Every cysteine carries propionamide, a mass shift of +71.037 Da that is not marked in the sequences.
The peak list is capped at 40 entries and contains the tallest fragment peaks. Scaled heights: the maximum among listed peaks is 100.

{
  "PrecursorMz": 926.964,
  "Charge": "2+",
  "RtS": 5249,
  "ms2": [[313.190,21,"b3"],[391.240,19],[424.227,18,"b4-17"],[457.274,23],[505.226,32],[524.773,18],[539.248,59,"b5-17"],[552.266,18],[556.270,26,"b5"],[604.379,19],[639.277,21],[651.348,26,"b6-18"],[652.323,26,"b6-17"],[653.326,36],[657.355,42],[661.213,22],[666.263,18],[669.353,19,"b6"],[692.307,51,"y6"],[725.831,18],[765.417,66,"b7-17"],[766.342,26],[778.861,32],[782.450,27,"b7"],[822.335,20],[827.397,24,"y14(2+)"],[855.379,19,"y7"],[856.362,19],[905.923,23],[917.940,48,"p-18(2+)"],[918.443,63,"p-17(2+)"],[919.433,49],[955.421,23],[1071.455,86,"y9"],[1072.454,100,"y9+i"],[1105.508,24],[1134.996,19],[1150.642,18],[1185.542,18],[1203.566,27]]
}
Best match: QALQDLLSEYMNNTGR
P(correct): 90%
Modified residues: none; Formula: C77H125N23O28S; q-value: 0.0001; Source protein: Catenin alpha-2 (CTNNA2, P26232); Location: 340-355; Species: Homo sapiens; Residues the ladder does not order: Q1-A2, Q4-D5, S8-E9, M11-R16

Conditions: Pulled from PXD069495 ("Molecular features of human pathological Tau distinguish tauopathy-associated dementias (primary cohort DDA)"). Sample origin: Homo sapiens. Enzymatic digestion was performed using trypsin. For these measurements the instrument was timsTOF Pro.